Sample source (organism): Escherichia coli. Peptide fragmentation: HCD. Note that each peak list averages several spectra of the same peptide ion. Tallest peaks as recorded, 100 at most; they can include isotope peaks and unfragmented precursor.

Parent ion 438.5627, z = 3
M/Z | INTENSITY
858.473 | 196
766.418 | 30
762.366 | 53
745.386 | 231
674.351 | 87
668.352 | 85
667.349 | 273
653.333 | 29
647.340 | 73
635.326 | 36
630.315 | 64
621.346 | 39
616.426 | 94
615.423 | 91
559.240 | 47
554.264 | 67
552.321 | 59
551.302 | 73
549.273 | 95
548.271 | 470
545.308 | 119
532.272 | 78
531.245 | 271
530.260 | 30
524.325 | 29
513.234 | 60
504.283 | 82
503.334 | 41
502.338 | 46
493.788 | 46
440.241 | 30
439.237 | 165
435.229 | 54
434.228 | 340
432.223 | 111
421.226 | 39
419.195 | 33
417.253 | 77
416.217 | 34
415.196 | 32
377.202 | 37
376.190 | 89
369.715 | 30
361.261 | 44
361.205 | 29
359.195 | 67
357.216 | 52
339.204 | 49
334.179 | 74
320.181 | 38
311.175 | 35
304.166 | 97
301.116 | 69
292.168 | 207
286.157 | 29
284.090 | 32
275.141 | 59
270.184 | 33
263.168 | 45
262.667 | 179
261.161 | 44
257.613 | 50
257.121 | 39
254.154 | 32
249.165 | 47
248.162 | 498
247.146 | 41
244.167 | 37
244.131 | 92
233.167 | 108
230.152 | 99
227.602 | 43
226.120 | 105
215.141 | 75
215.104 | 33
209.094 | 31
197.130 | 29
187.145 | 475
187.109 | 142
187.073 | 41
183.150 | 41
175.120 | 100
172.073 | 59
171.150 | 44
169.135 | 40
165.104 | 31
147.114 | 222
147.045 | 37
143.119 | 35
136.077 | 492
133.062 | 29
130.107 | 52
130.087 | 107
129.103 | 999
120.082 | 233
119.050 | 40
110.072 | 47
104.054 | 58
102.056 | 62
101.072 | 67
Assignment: YKFIDVNGETK (confident)
Formula: C60H92N14O19; Intensity explained: 60%
Identified fragments:
- 102.056: immonium E
- 120.082: immonium F
- 129.103: y1-H2O
- 130.087: y1-NH3
- 130.107: y1-H2O M+1
- 136.077: immonium Y
- 147.114: y1
- 172.073: internal NG
- 187.073: internal GE
- 187.109: internal DV-CO
- 215.104: internal DV
- 230.152: y2-H2O
- 233.167: internal FI-CO
- 248.162: y2
- 249.165: y2 M+1
- 261.161: internal FI
- 275.141: b2-NH3
- 292.168: b2
- 301.116: internal NGE
- 334.179: b5++
- 359.195: y3-H2O
- 376.190: internal FID
- 377.202: y3
- 416.217: y4-H2O
- 421.226: b3-H2O
- 432.223: b7-NH3++
- 434.228: y4
- 435.229: y4 M+1
- 504.283: internal KFID
- 524.325: a4
- 530.260: y5-H2O
- 531.245: y5-NH3
- 548.271: y5
- 549.273: y5 M+1
- 552.321: b4
- 630.315: y6-NH3
- 647.340: y6
- 667.349: b5
- 668.352: b5 M+1
- 762.366: y7
- 766.418: b6